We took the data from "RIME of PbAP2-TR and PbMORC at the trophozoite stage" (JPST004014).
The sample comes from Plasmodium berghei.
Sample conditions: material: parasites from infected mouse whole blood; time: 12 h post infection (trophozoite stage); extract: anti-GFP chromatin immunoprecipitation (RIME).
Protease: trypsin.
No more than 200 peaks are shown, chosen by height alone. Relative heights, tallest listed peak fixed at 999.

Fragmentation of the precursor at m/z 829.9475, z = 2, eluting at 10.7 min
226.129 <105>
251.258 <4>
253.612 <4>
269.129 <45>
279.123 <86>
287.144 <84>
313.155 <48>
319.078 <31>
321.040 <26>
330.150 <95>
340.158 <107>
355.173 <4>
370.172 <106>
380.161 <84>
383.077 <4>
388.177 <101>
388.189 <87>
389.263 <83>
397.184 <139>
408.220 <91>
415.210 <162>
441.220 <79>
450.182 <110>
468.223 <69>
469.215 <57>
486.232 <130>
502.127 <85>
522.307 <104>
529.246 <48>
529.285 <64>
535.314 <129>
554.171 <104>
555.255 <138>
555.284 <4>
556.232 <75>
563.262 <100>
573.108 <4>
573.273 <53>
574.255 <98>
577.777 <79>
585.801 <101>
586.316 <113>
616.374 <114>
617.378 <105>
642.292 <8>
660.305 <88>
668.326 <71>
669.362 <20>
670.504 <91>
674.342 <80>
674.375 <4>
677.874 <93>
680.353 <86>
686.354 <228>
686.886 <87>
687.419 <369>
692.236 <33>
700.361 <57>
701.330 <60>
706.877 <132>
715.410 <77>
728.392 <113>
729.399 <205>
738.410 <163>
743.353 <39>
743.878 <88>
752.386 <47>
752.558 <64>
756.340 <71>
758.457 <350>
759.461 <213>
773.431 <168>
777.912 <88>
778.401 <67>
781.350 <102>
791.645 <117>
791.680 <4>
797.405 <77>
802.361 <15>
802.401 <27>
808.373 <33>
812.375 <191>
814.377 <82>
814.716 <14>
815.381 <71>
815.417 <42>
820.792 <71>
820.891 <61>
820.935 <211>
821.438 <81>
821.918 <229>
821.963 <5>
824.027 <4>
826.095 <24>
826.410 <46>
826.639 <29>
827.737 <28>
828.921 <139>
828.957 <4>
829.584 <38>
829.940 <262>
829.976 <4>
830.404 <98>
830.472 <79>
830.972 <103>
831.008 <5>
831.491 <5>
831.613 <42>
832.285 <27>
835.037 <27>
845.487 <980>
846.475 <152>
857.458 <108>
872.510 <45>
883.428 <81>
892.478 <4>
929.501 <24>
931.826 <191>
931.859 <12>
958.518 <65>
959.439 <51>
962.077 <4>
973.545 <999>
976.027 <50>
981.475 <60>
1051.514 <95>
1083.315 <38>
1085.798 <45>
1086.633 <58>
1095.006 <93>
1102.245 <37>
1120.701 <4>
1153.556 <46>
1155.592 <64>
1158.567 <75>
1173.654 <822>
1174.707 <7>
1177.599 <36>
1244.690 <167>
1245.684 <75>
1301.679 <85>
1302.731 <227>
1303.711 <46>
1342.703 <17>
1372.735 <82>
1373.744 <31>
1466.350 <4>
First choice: NATAGASLQSAANITLR [0.99]
Molecular formula: C68H119N23O25; Precursor error: +3.4 ppm; Share of listed intensity explained: 43%; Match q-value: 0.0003; Neutral mass: 1657.880 Da; Order not shown by the fragments: N1-T3, A4-G5, N13-R17
Fragment annotation:
269.129 → b3-18
340.158 → b4-18
397.184 → b5-18
468.223 → b6-18
486.232 → b6
535.314 → y10-17(2+)
555.255 → b7-18
556.232 → b7-17
573.273 → b7
616.374 → y5
668.326 → b8-18
677.874 → y14-18(2+)
686.354 → b8
686.886 → y14(2+)
687.419 → y6
728.392 → y15-18(2+)
758.457 → y7
759.461 → y7 iso1
820.935 → precursor-18(2+)
821.438 → precursor-18(2+) iso1
845.487 → y8
883.428 → b10-18
973.545 → y9
1086.633 → y10
1173.654 → y11
1244.690 → y12
1245.684 → y12 iso1
1372.735 → y14
1373.744 → y14 iso1